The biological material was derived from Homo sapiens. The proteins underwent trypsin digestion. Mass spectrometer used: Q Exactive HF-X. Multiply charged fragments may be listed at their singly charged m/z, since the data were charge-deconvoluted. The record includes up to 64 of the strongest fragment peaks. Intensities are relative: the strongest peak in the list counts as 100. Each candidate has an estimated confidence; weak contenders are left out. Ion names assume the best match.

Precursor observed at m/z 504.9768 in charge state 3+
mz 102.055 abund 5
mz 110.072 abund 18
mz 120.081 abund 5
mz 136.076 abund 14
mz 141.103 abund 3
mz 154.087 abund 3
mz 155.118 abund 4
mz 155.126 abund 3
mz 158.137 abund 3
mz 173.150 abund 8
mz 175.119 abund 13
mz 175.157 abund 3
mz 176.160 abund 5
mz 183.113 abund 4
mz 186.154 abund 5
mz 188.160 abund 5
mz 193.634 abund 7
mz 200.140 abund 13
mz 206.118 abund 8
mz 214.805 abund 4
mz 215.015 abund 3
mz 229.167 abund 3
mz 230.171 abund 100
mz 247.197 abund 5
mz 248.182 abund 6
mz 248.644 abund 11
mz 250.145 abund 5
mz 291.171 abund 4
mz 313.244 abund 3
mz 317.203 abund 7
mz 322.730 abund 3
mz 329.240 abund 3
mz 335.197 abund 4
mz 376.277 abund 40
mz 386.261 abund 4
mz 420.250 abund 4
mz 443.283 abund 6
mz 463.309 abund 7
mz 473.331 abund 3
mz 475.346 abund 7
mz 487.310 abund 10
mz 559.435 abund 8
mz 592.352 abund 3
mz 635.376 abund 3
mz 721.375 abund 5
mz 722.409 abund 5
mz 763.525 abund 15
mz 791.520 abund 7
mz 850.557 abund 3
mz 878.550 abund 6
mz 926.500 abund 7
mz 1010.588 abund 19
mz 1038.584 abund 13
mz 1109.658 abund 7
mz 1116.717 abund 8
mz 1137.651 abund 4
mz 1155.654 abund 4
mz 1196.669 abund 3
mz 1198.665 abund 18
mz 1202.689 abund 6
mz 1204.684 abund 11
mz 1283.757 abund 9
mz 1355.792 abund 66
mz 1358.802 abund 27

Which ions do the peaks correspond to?
120.08 is imm(F) | 230.17 is cleaved tag | 322.73 is b2^2+ | 376.28 is y1 | 475.35 is y2 | 559.44 is a1 | 635.38 is y3 | 722.41 is y4 | 763.53 is a3 | 791.52 is b3 | 850.56 is a4 | 878.55 is b4 | 926.50 is y6 | 1010.59 is a5 | 1038.58 is b5 | 1109.66 is a6 | 1137.65 is b6

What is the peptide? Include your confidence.
1) [TMT6plex]-K[TMT6plex]GFSC[Carbamidomethyl]VK[TMT6plex] | high

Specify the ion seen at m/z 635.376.
Peak at m/z 635.376, assigned y3: the last 3 residues (CVK), charge 1+.

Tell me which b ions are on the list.
b2, b3, b4, b5 and b6.

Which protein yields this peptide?
Proteasome maturation protein (POMP, Q9Y244), residues 33 to 39.